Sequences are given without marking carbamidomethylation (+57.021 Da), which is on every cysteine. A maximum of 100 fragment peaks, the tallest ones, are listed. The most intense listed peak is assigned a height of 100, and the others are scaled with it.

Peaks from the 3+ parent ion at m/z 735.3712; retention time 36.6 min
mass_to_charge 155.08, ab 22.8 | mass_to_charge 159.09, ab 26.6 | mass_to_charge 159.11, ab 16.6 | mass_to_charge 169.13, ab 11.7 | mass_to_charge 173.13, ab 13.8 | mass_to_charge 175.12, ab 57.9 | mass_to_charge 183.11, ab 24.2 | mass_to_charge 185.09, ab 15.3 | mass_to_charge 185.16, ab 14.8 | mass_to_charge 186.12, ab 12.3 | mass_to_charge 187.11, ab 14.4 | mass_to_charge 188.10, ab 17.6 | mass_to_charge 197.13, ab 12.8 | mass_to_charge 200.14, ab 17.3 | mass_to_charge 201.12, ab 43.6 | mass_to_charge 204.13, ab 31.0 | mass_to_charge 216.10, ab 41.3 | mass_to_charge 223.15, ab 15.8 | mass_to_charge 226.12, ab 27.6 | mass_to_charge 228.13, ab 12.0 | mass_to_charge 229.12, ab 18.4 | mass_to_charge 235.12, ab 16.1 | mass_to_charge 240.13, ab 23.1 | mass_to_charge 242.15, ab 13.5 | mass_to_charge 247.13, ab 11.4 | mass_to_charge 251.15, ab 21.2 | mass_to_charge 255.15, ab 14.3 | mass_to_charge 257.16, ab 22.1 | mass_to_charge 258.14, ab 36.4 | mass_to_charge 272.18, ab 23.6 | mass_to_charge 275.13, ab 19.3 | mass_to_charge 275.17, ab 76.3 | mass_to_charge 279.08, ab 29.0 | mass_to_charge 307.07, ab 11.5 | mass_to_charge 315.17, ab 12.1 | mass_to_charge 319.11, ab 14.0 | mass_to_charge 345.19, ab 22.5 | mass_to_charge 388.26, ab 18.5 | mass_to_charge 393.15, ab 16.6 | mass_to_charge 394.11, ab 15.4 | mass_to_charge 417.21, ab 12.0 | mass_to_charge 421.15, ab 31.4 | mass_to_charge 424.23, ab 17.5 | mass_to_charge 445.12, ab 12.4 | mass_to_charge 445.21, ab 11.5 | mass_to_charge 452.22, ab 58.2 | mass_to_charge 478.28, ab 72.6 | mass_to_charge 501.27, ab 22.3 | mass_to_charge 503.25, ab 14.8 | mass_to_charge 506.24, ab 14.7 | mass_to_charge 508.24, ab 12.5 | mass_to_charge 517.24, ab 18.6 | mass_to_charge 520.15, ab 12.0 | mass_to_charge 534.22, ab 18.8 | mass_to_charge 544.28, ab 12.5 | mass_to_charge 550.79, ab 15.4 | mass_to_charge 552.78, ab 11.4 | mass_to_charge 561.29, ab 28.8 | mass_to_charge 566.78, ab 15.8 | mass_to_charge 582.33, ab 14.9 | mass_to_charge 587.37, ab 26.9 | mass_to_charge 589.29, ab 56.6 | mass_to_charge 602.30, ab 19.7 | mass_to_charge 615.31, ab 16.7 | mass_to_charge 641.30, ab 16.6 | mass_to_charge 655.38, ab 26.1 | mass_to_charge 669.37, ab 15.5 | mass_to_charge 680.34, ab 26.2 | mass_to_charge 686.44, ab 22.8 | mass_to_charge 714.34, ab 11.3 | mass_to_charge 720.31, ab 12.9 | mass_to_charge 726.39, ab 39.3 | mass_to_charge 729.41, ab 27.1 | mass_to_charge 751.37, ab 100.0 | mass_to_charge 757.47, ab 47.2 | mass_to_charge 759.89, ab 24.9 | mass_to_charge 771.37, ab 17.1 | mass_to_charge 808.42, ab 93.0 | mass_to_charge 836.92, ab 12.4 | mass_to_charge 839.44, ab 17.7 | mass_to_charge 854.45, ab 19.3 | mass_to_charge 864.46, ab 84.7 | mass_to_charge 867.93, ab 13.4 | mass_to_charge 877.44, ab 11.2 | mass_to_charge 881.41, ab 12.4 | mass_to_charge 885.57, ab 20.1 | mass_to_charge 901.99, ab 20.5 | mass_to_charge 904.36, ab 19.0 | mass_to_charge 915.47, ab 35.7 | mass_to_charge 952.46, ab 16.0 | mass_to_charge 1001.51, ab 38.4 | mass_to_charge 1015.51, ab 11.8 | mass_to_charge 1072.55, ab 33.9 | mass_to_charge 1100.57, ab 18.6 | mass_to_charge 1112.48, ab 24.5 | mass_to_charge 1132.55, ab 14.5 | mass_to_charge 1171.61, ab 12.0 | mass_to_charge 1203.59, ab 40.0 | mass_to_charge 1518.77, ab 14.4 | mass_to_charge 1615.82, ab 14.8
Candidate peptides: {"GSAVHHPPSYVAHLASDFGVR": "secure"}
Modifications: none | Monoisotopic mass: 2203.0923 Da | Explained intensity: 44% | Protein: Plasminogen activator inhibitor 1 (SERPINE1, P05121) | Protein positions: 21-41 | Measured neutral mass: 2203.092 Da
Fragment matches: 751.37 y(7); 808.42 y(15)++; 864.46 y(8); 478.28 y(4); 452.22 b(5); 175.12 y(1); 589.29 b(6); 216.10 b(3); 1203.59 b(12); 1001.51 y(9); 258.14 int. SAV; 1072.55 y(10); 561.29 a(6); 680.34 y(6); 759.89 y(14)++; 240.13 int. SAV-H2O; 257.16 y(2)-NH3; 602.30 b(12)++; 517.24 b(10)++; 188.10 a(3); 424.23 a(5); 615.31 int. PPSYVA; 566.78 b(11)++; 1615.82 y(15); 1132.55 b(11); 1518.77 y(14); 867.93 y(16)-H2O++; 544.28 int. PPSYV; 508.24 b(10)-H2O++; 315.17 b(4); 1171.61 y(11); 1015.51 b(20)++; 445.21 int. PPSY

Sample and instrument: Sample origin: Homo sapiens. Experimental condition: strain: primary adipose-derived stem cells; medium: StemPro E8 serum- and albumin-free medium; time: 24 h preconditioning; method: nanoUPLC C18 reversed phase, Q Exactive Plus, positive mode, label-free. Fragmentation | HCD.